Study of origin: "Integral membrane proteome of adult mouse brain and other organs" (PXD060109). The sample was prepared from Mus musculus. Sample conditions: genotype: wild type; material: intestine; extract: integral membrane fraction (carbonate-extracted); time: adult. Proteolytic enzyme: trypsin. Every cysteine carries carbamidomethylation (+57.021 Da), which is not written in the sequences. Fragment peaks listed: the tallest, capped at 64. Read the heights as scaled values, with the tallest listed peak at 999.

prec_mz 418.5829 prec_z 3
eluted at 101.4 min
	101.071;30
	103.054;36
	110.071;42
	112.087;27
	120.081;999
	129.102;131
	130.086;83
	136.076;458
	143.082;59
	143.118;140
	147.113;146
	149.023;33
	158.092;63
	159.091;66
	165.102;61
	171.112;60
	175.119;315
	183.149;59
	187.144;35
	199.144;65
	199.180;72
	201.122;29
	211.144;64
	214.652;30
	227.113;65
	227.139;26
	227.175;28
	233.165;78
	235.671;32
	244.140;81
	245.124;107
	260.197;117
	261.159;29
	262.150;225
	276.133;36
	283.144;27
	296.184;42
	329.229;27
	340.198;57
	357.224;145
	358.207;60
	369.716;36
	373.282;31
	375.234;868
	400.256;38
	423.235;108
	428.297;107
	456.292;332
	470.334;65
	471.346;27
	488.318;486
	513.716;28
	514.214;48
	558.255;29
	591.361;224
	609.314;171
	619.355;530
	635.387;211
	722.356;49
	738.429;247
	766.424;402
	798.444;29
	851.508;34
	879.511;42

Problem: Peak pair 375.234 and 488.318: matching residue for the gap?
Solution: With a residue mass of 113.084, leucine or isoleucine (L/I) matches the gap of 113.084.

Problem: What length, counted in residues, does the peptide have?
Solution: The peptide has 10 residues.

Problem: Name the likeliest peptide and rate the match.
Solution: SRIVYFILSR [firm, 99%]

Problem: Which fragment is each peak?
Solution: {"112.087": "imm R-NH3", "120.081": "imm F", "136.076": "imm Y", "158.092": "y1-NH3", "175.119": "y1", "199.180": "internal-IL-CO", "201.122": "internal-LS", "227.113": "b2-NH3", "227.175": "internal-IL", "233.165": "internal-FI-CO", "244.140": "b2", "245.124": "y2-NH3", "261.159": "internal-FI", "262.150": "y2", "329.229": "a3", "340.198": "b3-NH3", "357.224": "b3", "358.207": "y3-NH3", "375.234": "y3", "428.297": "a4", "456.292": "b4", "488.318": "y4", "591.361": "a5", "619.355": "b5", "635.387": "y5", "738.429": "a6", "766.424": "b6", "798.444": "y6", "851.508": "a7", "879.511": "b7"}

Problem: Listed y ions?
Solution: y1, y2, y3, y4, y5 and y6.